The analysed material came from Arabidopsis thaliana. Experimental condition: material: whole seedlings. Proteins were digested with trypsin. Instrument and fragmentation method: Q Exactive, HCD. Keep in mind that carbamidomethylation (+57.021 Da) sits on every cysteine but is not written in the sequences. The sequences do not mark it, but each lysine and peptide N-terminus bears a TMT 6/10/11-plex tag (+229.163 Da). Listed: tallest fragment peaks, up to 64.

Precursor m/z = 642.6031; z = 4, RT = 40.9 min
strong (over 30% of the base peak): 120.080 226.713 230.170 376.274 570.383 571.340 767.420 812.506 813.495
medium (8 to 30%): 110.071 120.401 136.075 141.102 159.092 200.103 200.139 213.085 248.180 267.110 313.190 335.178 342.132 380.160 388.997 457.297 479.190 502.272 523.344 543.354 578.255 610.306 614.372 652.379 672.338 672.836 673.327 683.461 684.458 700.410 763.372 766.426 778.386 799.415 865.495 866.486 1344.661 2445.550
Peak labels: {"376.274": "y1", "523.344": "y2", "652.379": "y3", "767.420": "y4", "866.486": "y5", "502.272": "y6^2", "335.178": "y6^3", "1344.661": "y9", "672.836": "y9^2", "457.297": "b2", "570.383": "b3", "683.461": "b4", "812.506": "b5", "313.190": "internal IAQ", "342.132": "internal PDE", "479.190": "internal PDEH", "578.255": "internal PDEHV", "110.071": "immonium H", "120.080": "immonium F", "230.170": "cleaved tag", "673.327": "y9^2 13C"}
Best match: VQLLEIAQVPDEHVN[+0.9840]EFK
Estimated probability: 0.95
Molecular formula: C111[13C]8H189N25[15N]2O35
Error: -8.4 ppm
Share of listed intensity explained: 49%
Cleavages seen: 11 of 17
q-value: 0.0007
Precursor neutral mass: 2566.383 Da
Order taken from the database: V1-Q2, I6-V9, P10-E12